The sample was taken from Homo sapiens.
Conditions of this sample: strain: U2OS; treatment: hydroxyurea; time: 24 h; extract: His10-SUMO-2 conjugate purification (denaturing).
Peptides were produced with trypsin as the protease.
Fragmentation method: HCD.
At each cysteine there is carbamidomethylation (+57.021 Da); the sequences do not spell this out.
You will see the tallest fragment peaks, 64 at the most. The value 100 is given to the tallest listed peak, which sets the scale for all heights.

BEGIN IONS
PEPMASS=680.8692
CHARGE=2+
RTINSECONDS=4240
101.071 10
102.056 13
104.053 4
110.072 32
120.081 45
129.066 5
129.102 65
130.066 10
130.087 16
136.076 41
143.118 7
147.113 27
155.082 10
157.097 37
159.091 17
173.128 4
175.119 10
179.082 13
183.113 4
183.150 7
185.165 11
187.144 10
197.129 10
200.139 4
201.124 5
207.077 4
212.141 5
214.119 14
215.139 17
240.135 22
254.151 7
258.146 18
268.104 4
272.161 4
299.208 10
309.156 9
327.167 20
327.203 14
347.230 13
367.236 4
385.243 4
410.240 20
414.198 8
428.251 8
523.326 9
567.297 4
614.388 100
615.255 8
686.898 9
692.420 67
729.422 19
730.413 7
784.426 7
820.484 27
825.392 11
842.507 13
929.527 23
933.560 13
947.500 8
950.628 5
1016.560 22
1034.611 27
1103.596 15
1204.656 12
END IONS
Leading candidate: [Carbamyl]-LTSSSIDPGLSIK
Reliability: 99%
Could also be: nothing close
Mods: carbamylation on the N-terminus | Chemical formula: C58H101N15O22 | Share of listed intensity explained: 44% | Protein: Deoxynucleotidyltransferase terminal-interacting protein 2 (DNTTIP2, Q5QJE6) | Neutral mass: 1359.724 Da | Order not shown by the fragments: P8-L10, S11-I12
Ions assigned: a1 129.10, y1-NH3 130.09, y1 147.11, int(PG) 155.08, b1 157.10, int(SI-CO) 173.13, int(SI-H2O) 183.11, int(SI) 201.12, b2-H2O 240.14, b2 258.15, b3-H2O 327.17, y3 347.23, b4-H2O 414.20, y6 614.39, y7 729.42, y8 842.51, y9 929.53, y10 1016.56, y11 1103.60, y12 1204.66